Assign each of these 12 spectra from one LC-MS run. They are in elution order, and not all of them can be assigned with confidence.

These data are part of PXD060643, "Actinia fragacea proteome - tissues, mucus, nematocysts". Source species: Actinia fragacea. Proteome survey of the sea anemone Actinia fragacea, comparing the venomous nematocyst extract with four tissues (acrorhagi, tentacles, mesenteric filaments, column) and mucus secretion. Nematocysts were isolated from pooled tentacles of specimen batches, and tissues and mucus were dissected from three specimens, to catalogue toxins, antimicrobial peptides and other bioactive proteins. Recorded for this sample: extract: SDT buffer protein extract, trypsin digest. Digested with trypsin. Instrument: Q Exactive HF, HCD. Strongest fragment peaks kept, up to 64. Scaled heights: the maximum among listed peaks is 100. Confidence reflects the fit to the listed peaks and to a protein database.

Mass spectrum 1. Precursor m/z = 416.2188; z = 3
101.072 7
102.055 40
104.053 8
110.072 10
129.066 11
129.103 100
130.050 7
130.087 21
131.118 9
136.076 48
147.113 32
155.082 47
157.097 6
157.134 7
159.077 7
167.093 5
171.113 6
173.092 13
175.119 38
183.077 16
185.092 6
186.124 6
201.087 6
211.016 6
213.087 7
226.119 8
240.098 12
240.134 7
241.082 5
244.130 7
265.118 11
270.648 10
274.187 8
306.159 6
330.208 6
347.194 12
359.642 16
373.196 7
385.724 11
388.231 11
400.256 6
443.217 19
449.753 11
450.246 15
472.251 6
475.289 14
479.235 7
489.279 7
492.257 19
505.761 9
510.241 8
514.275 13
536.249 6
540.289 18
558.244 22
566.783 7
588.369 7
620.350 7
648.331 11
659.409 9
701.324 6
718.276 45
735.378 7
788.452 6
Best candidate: EAEQEAIKAEK with an M+1 precursor [secure]
Calculated mass: 1244.6248 Da; Bonds covered: 7 of 10; Order not shown by the fragments: E1-A2, E3-Q4, A9-E10
Identified fragments:
mz,ion
147.11,y1
347.19,y3
475.29,y4
588.37,y5
659.41,y6
330.21,y6++
788.45,y7
201.09,b2
129.10,y1-H2O
130.09,y1-NH3
385.72,y7-H2O++
449.75,y8-H2O++
450.25,y8-NH3++
514.28,y9-H2O++
183.08,b2-H2O
102.06,a1
173.09,a2
101.07,Q immonium

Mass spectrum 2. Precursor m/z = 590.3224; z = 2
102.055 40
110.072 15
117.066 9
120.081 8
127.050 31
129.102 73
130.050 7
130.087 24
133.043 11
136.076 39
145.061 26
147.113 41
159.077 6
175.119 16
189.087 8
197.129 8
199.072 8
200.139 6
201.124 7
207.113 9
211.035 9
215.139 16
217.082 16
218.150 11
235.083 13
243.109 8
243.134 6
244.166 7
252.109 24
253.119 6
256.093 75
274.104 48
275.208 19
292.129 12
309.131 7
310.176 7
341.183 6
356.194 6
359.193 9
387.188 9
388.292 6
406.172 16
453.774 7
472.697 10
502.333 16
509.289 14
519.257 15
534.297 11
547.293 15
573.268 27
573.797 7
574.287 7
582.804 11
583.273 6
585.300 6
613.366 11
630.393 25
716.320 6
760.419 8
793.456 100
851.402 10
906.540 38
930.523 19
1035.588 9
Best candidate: GSEIYQNLKK [secure]
Calculated mass: 1178.6295 Da; Bonds covered: 8 of 9; Specificity: one end was not made by the enzyme; Order not shown by the fragments: G1-S2
Identified fragments:
mz,ion
147.11,y1
275.21,y2
388.29,y3
502.33,y4
630.39,y5
793.46,y6
906.54,y7
453.77,y7++
1035.59,y8
145.06,b2
274.10,b3
387.19,b4
129.10,y1-H2O
130.09,y1-NH3
613.37,y5-NH3
509.29,y8-H2O++
127.05,b2-H2O
256.09,b3-H2O
117.07,a2
359.19,a4
189.09,internal-SE-CO
199.07,internal-SE-H2O
215.14,internal-EI-CO
217.08,internal-SE
243.11,internal-QN
243.13,internal-EI
292.13,internal-YQ
356.19,internal-QNL
406.17,internal-YQN
519.26,internal-IYQN
102.06,E immonium
136.08,Y immonium

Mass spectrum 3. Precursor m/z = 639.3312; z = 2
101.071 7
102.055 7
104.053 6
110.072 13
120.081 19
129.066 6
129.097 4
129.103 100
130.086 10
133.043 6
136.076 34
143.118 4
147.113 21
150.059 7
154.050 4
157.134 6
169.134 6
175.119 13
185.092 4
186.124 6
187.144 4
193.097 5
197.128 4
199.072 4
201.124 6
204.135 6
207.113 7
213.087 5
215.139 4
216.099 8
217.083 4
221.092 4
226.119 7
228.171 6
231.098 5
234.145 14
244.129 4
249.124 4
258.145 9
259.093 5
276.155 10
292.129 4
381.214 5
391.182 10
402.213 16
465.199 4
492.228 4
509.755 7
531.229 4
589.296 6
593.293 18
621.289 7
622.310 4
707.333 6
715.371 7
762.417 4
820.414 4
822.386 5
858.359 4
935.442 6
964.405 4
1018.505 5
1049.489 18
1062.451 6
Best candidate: VKNDLNPDFSK with an M+1 precursor [secure]
Calculated mass: 1275.6459 Da; Bonds covered: 9 of 10; Order not shown by the fragments: P7-D8
Identified fragments:
mz,ion
147.11,y1
234.15,y2
381.21,y3
593.29,y5
707.33,y6
820.41,y7
935.44,y8
1049.49,y9
589.30,y10++
228.17,b2
129.10,y1-H2O
130.09,y1-NH3
120.08,F immonium

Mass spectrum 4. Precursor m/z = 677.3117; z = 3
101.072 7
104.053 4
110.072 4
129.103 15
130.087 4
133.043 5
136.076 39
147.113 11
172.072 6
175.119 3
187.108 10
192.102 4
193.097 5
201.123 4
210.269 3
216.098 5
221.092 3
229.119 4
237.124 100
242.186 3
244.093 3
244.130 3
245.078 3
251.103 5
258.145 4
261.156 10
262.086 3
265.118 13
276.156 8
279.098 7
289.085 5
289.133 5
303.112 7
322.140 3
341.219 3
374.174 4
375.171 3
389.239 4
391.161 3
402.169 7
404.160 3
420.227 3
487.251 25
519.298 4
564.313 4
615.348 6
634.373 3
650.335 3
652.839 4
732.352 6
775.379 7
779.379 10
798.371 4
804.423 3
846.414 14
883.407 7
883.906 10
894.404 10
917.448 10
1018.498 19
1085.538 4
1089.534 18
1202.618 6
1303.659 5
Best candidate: TYGNM[Oxidation]C[Propionamide]TLAAAAC[Carbamidomethyl]KPENK [favoured]
Identified fragments:
mz,ion
147.11,y1
261.16,y2
487.25,y4
244.13,y4++
615.35,y5
775.38,y6
846.41,y7
917.45,y8
883.41,y16++
265.12,b2
322.14,b3
129.10,y1-H2O
130.09,y1-NH3
237.12,a2
172.07,internal-GN
193.10,internal-YG-CO
216.10,internal-EN-CO
221.09,internal-YG
244.09,internal-EN
262.09,internal-NM[Oxidation]
289.13,internal-C[Carbamidomethyl]K
303.11,internal-AAC[Carbamidomethyl]
104.05,M immonium
133.04,C(cam) immonium
136.08,Y immonium
883.91,y16++ isotope

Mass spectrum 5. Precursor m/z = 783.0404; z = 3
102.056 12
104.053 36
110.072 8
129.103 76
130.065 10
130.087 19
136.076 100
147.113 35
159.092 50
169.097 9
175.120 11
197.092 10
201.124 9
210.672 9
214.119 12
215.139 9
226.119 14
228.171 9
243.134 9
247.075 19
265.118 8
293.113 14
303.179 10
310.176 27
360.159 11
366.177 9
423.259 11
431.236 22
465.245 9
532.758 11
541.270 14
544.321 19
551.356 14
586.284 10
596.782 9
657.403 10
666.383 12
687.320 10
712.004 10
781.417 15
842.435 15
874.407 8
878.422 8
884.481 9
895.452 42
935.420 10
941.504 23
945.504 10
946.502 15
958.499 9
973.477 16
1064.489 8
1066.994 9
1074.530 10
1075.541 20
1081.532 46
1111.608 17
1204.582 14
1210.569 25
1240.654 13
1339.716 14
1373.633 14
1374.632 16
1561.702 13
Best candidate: VNKDNTLGMYEWNDDKLYK with an M+1 precursor [secure]
Calculated mass: 2345.0998 Da; Bonds covered: 13 of 18; Order not shown by the fragments: V1-N2, K3-L7
Identified fragments:
mz,ion
147.11,y1
310.18,y2
423.26,y3
551.36,y4
666.38,y5
781.42,y6
895.45,y7
1081.53,y8
541.27,y8++
1210.57,y9
1373.63,y10
687.32,y10++
1561.70,y12
1066.99,y17++
214.12,b2
842.44,b8
973.48,b9
129.10,y1-H2O
130.09,y1-NH3
878.42,y7-NH3
532.76,y8-NH3++
596.78,y9-H2O++
197.09,b2-NH3
215.14,internal-TL
265.12,internal-YE-CO
293.11,internal-YE
102.06,E immonium
104.05,M immonium
136.08,Y immonium
159.09,W immonium
1374.63,y10 isotope

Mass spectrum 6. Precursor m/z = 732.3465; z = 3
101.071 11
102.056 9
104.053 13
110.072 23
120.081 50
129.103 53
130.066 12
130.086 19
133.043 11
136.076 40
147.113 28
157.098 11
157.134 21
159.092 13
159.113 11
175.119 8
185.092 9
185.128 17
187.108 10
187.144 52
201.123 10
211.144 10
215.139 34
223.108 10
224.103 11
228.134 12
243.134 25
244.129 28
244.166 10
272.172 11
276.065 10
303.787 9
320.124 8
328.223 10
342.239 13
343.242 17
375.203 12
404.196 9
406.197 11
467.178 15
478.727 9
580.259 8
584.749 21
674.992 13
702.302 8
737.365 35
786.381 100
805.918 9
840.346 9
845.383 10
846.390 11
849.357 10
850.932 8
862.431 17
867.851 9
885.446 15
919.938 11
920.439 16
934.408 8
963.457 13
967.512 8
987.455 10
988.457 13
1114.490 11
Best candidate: DGPSDN[Deamidated]C[Carbamidomethyl]IQQLTKPYAC[Carbamidomethyl]VK [uncertain]; DGPSDNC[Carbamidomethyl]IQ[Deamidated]QLTKPYAC[Carbamidomethyl]VK [outside chance]; DGPSDNC[Carbamidomethyl]IQQ[Deamidated]LTKPYAC[Carbamidomethyl]VK [outside chance]
Localization is not certain.
Identified fragments, assuming the first:
mz,ion
147.11,y1
737.37,y6
862.43,y14++
919.94,y15++
963.46,y16++
674.99,y17+++
129.10,y1-H2O
130.09,y1-NH3
101.07,Q immonium
133.04,C(cam) immonium
136.08,Y immonium
920.44,y15++ isotope

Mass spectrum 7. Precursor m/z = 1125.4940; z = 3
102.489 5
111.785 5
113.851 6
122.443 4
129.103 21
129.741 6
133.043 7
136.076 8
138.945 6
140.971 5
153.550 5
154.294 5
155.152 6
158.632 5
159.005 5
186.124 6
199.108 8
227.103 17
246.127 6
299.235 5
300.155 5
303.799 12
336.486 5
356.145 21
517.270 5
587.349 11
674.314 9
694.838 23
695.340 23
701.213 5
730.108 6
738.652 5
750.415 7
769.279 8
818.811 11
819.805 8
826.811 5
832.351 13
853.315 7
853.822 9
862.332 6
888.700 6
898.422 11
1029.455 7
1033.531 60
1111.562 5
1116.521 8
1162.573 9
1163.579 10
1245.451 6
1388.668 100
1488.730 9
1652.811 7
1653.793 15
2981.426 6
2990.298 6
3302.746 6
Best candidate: ADIKC[Carbamidomethyl]EDN[Deamidated]GDGSC[Carbamidomethyl]NVSYVPEEPGEYNINVK with an M+1 precursor [favoured]; ADIKC[Carbamidomethyl]EDNGDGSC[Carbamidomethyl]N[Deamidated]VSYVPEEPGEYNINVK with an M+1 precursor [outside chance]
Identified fragments, assuming the first:
mz,ion
587.35,y5
750.42,y6
1033.53,y9
517.27,y9++
1162.57,y10
1388.67,y12
694.84,y12++
300.16,b3
832.35,b7
769.28,b14++
818.81,b15++
862.33,b16++
129.10,y1-H2O
853.82,b16-NH3++
199.11,internal-PE-CO
227.10,internal-PE
356.15,internal-PEE
674.31,internal-PGEYNI
133.04,C(cam) immonium
136.08,Y immonium
695.34,y12++ isotope
1163.58,y10 isotope

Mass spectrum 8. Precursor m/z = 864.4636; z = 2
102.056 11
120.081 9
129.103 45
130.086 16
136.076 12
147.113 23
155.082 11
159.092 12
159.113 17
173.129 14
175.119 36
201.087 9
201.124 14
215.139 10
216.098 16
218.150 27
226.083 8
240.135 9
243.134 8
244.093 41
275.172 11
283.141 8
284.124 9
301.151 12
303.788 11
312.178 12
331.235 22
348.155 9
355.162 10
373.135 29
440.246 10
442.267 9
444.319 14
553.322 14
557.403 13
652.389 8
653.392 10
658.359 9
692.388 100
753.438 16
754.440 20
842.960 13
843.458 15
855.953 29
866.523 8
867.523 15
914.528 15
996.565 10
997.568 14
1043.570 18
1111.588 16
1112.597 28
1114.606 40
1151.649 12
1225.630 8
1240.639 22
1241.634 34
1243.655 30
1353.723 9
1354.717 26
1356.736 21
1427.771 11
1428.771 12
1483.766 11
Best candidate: [Carbamyl]-KEALEAENQDLLLAK [probable]
Calculated mass: 1726.9101 Da; Bonds covered: 11 of 14; Order not shown by the fragments: K1-E2, N8-D10
Identified fragments:
mz,ion
147.11,y1
218.15,y2
331.24,y3
444.32,y4
557.40,y5
914.53,y8
1043.57,y9
1114.61,y10
1243.66,y11
1356.74,y12
1427.77,y13
301.15,b2
129.10,y1-H2O
130.09,y1-NH3
201.12,y2-NH3
1225.63,y11-H2O
283.14,b2-H2O
284.12,b2-NH3
355.16,b3-NH3
855.95,p-NH3++
102.06,E immonium
1428.77,y13 isotope

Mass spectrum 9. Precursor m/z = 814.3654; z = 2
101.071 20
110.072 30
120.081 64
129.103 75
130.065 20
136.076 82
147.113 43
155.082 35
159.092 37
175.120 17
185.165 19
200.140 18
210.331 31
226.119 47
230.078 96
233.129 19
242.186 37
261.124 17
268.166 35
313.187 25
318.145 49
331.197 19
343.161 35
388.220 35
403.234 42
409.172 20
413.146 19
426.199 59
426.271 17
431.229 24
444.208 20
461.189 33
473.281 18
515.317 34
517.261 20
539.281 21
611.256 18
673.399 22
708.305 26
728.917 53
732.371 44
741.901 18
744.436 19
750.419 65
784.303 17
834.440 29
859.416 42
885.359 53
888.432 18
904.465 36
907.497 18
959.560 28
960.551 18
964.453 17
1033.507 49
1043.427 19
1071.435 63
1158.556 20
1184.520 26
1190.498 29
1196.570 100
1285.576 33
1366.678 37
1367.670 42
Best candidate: DNLTLWTADHPSEE [secure]
Calculated mass: 1626.7162 Da; Bonds covered: 7 of 13; Specificity: one end was not made by the enzyme; Order not shown by the fragments: D1-N2, A8-H10, P11-E14
Identified fragments:
mz,ion
461.19,y4
784.30,y7
885.36,y8
1071.44,y9
1184.52,y10
1285.58,y11
230.08,b2
343.16,b3
444.21,b4
426.20,b4-H2O
539.28,b5-H2O
110.07,H immonium
159.09,W immonium

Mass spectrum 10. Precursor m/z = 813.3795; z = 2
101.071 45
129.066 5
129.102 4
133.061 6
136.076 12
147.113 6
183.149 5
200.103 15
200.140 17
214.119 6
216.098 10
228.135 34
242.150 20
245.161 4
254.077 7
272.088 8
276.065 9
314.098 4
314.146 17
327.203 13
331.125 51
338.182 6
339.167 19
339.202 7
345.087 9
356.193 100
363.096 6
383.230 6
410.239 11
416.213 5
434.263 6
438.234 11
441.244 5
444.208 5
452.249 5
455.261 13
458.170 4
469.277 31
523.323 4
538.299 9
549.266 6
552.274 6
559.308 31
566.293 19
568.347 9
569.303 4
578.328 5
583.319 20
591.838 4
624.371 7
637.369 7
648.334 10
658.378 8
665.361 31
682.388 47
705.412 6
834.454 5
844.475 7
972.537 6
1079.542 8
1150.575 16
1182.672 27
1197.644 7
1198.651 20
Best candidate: DC[Carbamidomethyl]SIANMESAITSVK [probable]
Calculated mass: 1624.7437 Da; Bonds covered: 8 of 14; Specificity: one end was not made by the enzyme; Order not shown by the fragments: D1-C2, N6-M7, S9-I11, T12-V14
Identified fragments:
mz,ion
147.11,y1
434.26,y4
705.41,y7
834.45,y8
1079.54,y10
1150.58,y11
276.07,b2
363.10,b3
129.10,y1-H2O
345.09,b3-H2O
458.17,b4-H2O

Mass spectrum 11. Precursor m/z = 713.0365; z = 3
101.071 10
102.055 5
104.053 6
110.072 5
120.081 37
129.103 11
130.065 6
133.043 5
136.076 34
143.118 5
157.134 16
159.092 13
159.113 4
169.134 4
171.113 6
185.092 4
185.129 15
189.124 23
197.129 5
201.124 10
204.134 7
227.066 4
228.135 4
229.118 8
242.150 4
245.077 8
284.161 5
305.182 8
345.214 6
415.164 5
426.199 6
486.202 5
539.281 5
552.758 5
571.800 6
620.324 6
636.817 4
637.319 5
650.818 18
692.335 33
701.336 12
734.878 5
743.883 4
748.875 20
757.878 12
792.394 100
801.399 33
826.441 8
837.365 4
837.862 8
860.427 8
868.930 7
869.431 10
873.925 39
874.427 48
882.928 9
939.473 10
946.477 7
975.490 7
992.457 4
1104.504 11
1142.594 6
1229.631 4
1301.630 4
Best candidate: DIQSIASHHDPVTISYLAIG [probable]
Calculated mass: 2136.0851 Da; Bonds covered: 9 of 19; Specificity: one end was not made by the enzyme; Order not shown by the fragments: D1-I2, Q3-D10, P11-V12, I19-G20
Identified fragments:
mz,ion
189.12,y2
229.12,b2
1104.50,b10
552.76,b10++
650.82,b12++
701.34,b13++
757.88,b14++
801.40,b15++
882.93,b16++
939.47,b17++
171.11,y2-H2O
242.15,y3-H2O
946.48,y18-NH3++
426.20,b4-H2O
539.28,b5-H2O
692.34,b13-H2O++
748.88,b14-H2O++
792.39,b15-H2O++
873.93,b16-H2O++
874.43,b16-NH3++
201.12,a2
157.13,internal-IA-CO
169.13,internal-PV-CO
185.13,internal-IA
197.13,internal-PV
101.07,Q immonium
110.07,H immonium
136.08,Y immonium

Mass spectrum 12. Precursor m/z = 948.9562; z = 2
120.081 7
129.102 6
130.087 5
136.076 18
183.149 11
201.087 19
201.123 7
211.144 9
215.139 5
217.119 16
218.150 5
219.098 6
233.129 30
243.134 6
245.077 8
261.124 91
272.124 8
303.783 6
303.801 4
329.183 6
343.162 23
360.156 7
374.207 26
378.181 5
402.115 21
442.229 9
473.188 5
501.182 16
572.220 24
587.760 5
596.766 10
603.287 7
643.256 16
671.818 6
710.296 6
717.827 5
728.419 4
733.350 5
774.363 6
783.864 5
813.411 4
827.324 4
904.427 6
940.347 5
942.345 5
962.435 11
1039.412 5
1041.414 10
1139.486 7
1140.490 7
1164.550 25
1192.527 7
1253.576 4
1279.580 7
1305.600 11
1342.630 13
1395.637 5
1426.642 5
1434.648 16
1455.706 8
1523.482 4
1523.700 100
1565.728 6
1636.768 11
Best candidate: YPIPFDSRPFDETIEA [secure]
Calculated mass: 1895.8941 Da; Bonds covered: 8 of 15; Specificity: one end was not made by the enzyme; Order not shown by the fragments: Y1-P2, S7-T13
Identified fragments:
mz,ion
219.10,y2
1164.55,y10
1279.58,y11
1426.64,y12
1523.70,y13
1636.77,y14
261.12,b2
374.21,b3
733.35,b6
1565.73,b13
904.43,b15++
201.09,y2-H2O
774.36,b13-H2O++
233.13,a2
183.15,internal-PI-CO
211.14,internal-PI
215.14,internal-TI
243.13,internal-IE
245.08,internal-DE
360.16,internal-PFD
603.29,internal-PFDSR
120.08,F immonium
136.08,Y immonium